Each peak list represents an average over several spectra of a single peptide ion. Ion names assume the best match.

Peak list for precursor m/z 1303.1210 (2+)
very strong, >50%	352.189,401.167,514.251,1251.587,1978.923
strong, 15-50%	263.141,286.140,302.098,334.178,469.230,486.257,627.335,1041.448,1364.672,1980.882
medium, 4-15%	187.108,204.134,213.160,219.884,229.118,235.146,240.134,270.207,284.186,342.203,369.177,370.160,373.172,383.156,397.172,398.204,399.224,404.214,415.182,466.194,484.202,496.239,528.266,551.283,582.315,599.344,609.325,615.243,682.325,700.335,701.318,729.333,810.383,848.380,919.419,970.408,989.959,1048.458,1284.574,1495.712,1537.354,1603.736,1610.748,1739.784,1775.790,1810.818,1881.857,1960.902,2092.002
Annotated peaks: 204.134 = y2 +GK | 404.214 = y4 +AE | 551.283 = y5 +F | 682.325 = y6 +M | 810.383 = y7 +Q | 970.408 = y8 +C(cam) | 1041.448 = y9 +A | 1251.587 = y11 +PI | 1364.672 = y12 +L | 1495.712 = y13 +M | 1610.748 = y14 +D | 1739.784 = y15 +E | 1810.818 = y16 +A | 1881.857 = y17 +A | 1978.923 = y18 +P | 989.959 = y18 2+ | 2092.002 = y19 +L | 302.098 = b3 +DGE | 401.167 = b4 +V | 514.251 = b5 +L | 627.335 = b6 +L | 187.108 = y2-NH3 | 1960.902 = y18-H2O | 383.156 = b4-H2O | 496.239 = b5-H2O | 609.325 = b6-H2O | 373.172 = a4 | 486.257 = a5 | 599.344 = a6 | 213.160 = internal-VL | 229.118 = internal-EV | 240.134 = internal-PAA | 286.140 = internal-GEV | 342.203 = internal-EVL | 369.177 = internal-PAAE | 399.224 = internal-GEVL | 484.202 = internal-PAAED | 615.243 = internal-PAAEDM | 701.318 = internal-PIAC(cam)QM
What it could be:
1. DGEVLLPAAEDMLPIAC(cam)QMFAEGK (confidence 99%)
Modified residues: carbamidomethylation on C17 | Calculated monoisotopic mass: 2604.2274 Da | From protein: tRNA threonylcarbamoyladenosine biosynthesis protein TsaB (tsaB, P76256) | Residues whose order the peaks leave open: D1-E3, P14-I15, A21-E22, G23-K24

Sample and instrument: The sample analysed here came from Escherichia coli. Fragmentation used: HCD.